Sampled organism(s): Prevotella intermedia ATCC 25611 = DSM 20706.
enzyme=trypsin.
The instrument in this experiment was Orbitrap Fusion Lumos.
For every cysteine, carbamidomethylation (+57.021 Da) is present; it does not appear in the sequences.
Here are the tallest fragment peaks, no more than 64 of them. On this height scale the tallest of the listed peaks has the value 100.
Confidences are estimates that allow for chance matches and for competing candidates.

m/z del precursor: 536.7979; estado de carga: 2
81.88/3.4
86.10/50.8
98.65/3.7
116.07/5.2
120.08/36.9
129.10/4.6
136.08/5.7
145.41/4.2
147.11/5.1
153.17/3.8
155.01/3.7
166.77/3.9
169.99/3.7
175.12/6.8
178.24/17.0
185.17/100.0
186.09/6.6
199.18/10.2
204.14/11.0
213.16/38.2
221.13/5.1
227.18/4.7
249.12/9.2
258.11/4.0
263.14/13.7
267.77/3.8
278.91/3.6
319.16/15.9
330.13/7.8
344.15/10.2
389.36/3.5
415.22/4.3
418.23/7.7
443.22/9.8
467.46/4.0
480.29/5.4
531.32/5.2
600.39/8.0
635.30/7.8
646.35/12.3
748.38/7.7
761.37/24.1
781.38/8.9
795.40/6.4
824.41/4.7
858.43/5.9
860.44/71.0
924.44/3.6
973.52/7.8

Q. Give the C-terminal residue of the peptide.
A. Lysine, written K.

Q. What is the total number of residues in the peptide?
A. Length: 10 residues.

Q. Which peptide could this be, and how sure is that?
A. VIVDDLVDGK
Confidence: 99%

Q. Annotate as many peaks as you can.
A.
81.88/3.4 ?
86.10/50.8 immonium L/I
98.65/3.7 ?
116.07/5.2 ?
120.08/36.9 ?
129.10/4.6 y1-H2O
136.08/5.7 ?
145.41/4.2 ?
147.11/5.1 y1
153.17/3.8 ?
155.01/3.7 ?
166.77/3.9 ?
169.99/3.7 ?
175.12/6.8 ?
178.24/17.0 ?
185.17/100.0 a2
186.09/6.6 ?
199.18/10.2 ?
204.14/11.0 y2
213.16/38.2 b2
221.13/5.1 ?
227.18/4.7 ?
249.12/9.2 ?
258.11/4.0 ?
263.14/13.7 ?
267.77/3.8 ?
278.91/3.6 ?
319.16/15.9 y3
330.13/7.8 internal-VDD
344.15/10.2 internal-DDL
389.36/3.5 ?
415.22/4.3 ?
418.23/7.7 y4
443.22/9.8 internal-IVDD
467.46/4.0 ?
480.29/5.4 ?
531.32/5.2 y5
600.39/8.0 ?
635.30/7.8 ?
646.35/12.3 y6
748.38/7.7 ?
761.37/24.1 y7
781.38/8.9 ?
795.40/6.4 ?
824.41/4.7 ?
858.43/5.9 ?
860.44/71.0 y8
924.44/3.6 ?
973.52/7.8 y9

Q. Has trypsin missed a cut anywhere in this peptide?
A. No.